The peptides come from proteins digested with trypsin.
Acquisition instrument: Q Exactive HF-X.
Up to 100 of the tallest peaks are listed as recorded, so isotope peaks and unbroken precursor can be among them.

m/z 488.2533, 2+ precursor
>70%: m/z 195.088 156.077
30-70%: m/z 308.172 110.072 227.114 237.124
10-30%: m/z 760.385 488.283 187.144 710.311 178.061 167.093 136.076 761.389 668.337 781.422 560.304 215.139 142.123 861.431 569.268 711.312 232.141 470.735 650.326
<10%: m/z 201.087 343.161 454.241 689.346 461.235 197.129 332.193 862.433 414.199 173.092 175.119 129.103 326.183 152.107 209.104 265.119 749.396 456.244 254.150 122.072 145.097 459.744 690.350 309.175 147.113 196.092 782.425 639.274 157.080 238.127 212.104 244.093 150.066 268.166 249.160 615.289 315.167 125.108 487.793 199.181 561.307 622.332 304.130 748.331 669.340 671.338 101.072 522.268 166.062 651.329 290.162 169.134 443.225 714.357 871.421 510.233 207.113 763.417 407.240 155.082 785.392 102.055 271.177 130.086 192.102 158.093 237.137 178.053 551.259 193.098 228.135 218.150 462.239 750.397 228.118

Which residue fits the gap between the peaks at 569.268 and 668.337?
Delta = 99.069; match: valine (V) (residue mass 99.068).

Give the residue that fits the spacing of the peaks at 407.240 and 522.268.
A gap of 115.028 fits aspartate (D), residue mass 115.027.

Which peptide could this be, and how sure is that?
GHLVDGAVAH (prob. 99%)

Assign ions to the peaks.
110.072 = imm H | 156.077 = y1 | 157.080 = y1 isotope | 167.093 = a2 | 195.088 = b2 | 196.092 = b2 isotope | 209.104 = y2-H2O | 227.114 = y2 | 228.118 = y2 isotope | 228.135 = int(GAV) | 244.093 = int(DGA) | 290.162 = b3-H2O | 308.172 = b3 | 309.175 = b3 isotope | 326.183 = y3 | 343.161 = int(VDGA) | 407.240 = b4 | 454.241 = y5 | 459.744 = y9^2 | 522.268 = b5 | 551.259 = y6-H2O | 569.268 = y6 | 622.332 = a7 | 650.326 = b7 | 651.329 = b7 isotope | 668.337 = y7 | 669.340 = y7 isotope | 749.396 = b8 | 750.397 = b8 isotope | 763.417 = y8-H2O | 781.422 = y8 | 782.425 = y8 isotope

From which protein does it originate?
Conserved protein (Rv1498A, I6XY36, Mycobacterium tuberculosis), residues 47 to 56.

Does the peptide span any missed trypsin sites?
No site was missed.

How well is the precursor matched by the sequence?
The m/z calculates to 488.2540, so the error is -1.4 ppm.